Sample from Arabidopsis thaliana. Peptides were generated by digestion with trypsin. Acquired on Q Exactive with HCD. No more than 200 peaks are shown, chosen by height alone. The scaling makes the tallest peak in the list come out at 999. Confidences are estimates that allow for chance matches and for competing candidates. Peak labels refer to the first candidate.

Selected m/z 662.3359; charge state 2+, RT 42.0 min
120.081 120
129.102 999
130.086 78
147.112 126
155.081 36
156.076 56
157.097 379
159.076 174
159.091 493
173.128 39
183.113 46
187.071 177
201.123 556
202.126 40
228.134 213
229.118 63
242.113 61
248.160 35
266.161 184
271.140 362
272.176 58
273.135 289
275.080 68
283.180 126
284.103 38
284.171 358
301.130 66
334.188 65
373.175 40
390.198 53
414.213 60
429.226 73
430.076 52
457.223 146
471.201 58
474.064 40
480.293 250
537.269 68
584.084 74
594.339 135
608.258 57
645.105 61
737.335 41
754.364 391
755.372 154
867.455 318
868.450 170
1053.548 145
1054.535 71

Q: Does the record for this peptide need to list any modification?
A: Yes, the following: carbamylation on the N-terminus and carbamidomethylation on C5.

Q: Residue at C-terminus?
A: Lysine [K].

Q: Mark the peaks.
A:
- 129.102: a1
- 130.086: y1-NH3
- 147.112: y1
- 157.097: b1
- 159.091: W immonium
- 266.161: y2-H2O
- 271.140: b2
- 273.135: NW-CO internal
- 275.080: C[Carbamidomethyl]N internal
- 284.171: y2
- 301.130: NW internal
- 334.188: PVH internal
- 414.213: NWI internal
- 429.226: a3
- 457.223: b3
- 471.201: C[Carbamidomethyl]NPV internal
- 480.293: y4
- 594.339: y5
- 737.335: y6-NH3
- 754.364: y6
- 755.372: y6 isotope
- 867.455: y7
- 1053.548: y8

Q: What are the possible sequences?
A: [Carbamyl]-INWIC[Carbamidomethyl]NPVHK
Estimated probability: 90%

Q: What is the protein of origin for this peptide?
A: Large ribosomal subunit protein eL15z (RPL15A, O23515), residues 148 to 157 (shared; other genes: 2).

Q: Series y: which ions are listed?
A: y1, y2, y4, y5, y6, y7 and y8.

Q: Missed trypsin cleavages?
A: Count: 0.

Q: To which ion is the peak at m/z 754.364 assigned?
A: m/z: 754.364 | Ion: y6 | Description: the last 6 residues (CNPVHK), charge 1+